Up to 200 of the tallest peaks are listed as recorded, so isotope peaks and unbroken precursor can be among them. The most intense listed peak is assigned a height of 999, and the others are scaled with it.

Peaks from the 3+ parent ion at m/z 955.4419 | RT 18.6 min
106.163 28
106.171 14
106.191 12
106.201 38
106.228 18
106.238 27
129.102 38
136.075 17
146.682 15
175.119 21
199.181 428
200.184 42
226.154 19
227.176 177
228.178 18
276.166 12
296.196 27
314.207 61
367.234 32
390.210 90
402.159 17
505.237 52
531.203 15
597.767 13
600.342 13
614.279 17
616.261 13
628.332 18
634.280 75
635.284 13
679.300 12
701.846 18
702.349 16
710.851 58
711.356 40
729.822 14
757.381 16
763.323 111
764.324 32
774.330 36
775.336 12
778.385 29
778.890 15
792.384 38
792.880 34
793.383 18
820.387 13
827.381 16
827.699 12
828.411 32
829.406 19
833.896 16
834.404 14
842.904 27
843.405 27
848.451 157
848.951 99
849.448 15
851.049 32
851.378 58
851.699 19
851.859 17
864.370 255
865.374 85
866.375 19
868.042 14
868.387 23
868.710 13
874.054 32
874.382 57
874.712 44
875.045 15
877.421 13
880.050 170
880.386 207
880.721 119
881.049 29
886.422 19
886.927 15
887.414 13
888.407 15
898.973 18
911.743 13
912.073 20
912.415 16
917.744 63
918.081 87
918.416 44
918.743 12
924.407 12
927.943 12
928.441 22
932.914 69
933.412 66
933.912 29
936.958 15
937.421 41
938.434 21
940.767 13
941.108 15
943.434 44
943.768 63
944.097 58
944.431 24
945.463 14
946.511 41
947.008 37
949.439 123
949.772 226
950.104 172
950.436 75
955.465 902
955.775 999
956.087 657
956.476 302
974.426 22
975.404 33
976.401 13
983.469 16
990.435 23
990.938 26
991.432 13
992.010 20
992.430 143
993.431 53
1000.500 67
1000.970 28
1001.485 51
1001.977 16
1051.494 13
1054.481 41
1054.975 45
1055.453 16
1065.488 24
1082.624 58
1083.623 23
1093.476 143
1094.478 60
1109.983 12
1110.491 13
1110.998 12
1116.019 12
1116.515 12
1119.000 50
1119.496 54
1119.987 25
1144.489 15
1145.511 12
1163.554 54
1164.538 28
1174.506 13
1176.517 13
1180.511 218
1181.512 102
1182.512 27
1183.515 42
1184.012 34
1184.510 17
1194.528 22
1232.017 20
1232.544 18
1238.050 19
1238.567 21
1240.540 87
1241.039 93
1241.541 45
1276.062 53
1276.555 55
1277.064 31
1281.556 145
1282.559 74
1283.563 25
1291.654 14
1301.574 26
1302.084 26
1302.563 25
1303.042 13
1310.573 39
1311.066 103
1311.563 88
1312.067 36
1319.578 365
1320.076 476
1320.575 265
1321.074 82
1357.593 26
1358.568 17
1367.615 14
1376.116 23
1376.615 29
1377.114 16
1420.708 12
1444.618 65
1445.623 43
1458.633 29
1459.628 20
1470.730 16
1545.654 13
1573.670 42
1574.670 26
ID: IISANEEKDYKEYTSTQTEEDNTR [almost certain]
Modifications: none
Theoretical neutral mass: 2863.2996 Da
Error: +1.5 ppm
From protein: DUF4177 domain-containing protein (Celly_1987, F0RDP8)
Ion assignments:
- y1, 175.12
- y2, 276.17
- y3, 390.21
- y4, 505.24
- y5, 634.28
- y6, 763.32
- y7, 864.37
- y8, 992.43
- y9, 1093.48
- y10, 1180.51
- y11, 1281.56
- y12, 1444.62
- y13, 1573.67
- y14^2, 851.38
- y15^2, 932.91
- y16^2, 990.44
- y17^2, 1054.48
- y18^2, 1119.00
- y19^2, 1183.52
- y20^2, 1240.54
- y21^2, 1276.06
- y22^2, 1319.58
- y22^3, 880.05
- y23^2, 1376.12
- y23^3, 917.74
- b2, 227.18
- b3, 314.21
- b6, 628.33
- b7, 757.38
- b9, 1000.50
- b10, 1163.55
- b11, 1291.65
- b12, 1420.71
- b12^2, 710.85
- b13^2, 792.38
- b14^2, 842.90
- b15^2, 886.42
- b16^2, 936.96
- b17^2, 1000.97
- b18^2, 1051.49
- b19^2, 1116.02
- b21^2, 1238.05
- y8-H2O, 974.43
- y8-NH3, 975.40
- y15-NH3^2, 924.41
- y18-H2O^2, 1109.98
- y19-H2O^2, 1174.51
- y20-NH3^2, 1232.02
- y22-H2O^2, 1310.57
- y22-NH3^2, 1311.07
- y23-NH3^2, 1367.62
- b3-H2O, 296.20
- b4-H2O, 367.23
- b9-NH3, 983.47
- b12-H2O^2, 701.85
- b14-H2O^2, 833.90
- b15-H2O^2, 877.42
- b16-H2O^2, 927.94
- b16-NH3^2, 928.44
- a2, 199.18
- p-H2O^3, 949.44
- Y immonium, 136.08
- a2+i, 200.18
- b2+i, 228.18
- y5+i, 635.28
- b12-H2O^2+i, 702.35
- b12^2+i, 711.36
- y6+i, 764.32
- b13^2+i, 792.88
- b13^2+2i, 793.38
- b14-H2O^2+i, 834.40
- b14^2+i, 843.41
- y7+i, 865.37
- y7+2i, 866.38
- y22^3+i, 880.39
- y22^3+2i, 880.72
- y22^3+3i, 881.05
- b15^2+i, 886.93
- y23^3+i, 918.08
- y23^3+2i, 918.42
- y23^3+3i, 918.74
- y15^2+i, 933.41
- y15^2+2i, 933.91
- p-H2O^3+i, 949.77
- p-H2O^3+2i, 950.10
- p-H2O^3+3i, 950.44
- y8-NH3+i, 976.40
- y16^2+i, 990.94
- y16^2+2i, 991.43
- y8+i, 993.43
- y17^2+i, 1054.98
- y9+i, 1094.48
- y18-H2O^2+i, 1110.49
- y18-H2O^2+2i, 1111.00
- b19^2+i, 1116.52
- y18^2+i, 1119.50
- y10+i, 1181.51
- y10+2i, 1182.51
- y19^2+i, 1184.01
- y19^2+2i, 1184.51
- y20^2+i, 1241.04
- y20^2+2i, 1241.54
- y21^2+i, 1276.56
- y21^2+2i, 1277.06
- y11+i, 1282.56
- y11+2i, 1283.56
- y22-NH3^2+i, 1311.56
- y22-NH3^2+2i, 1312.07
- y22^2+i, 1320.08
- y22^2+2i, 1320.58
- y22^2+3i, 1321.07
- y23^2+i, 1376.62
- y23^2+2i, 1377.11
- y12+i, 1445.62
- y13+i, 1574.67

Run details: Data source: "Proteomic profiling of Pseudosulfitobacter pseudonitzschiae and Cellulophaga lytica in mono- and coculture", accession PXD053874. The study's record names Cellulophaga lytica and Pseudosulfitobacter pseudonitzschiae. Conditions of this sample: material: cells from agar colonies; medium: RMAR agar (1.2% agar). Proteolytic enzyme: trypsin. Spectra were recorded on Orbitrap Exploris 480 using HCD fragmentation.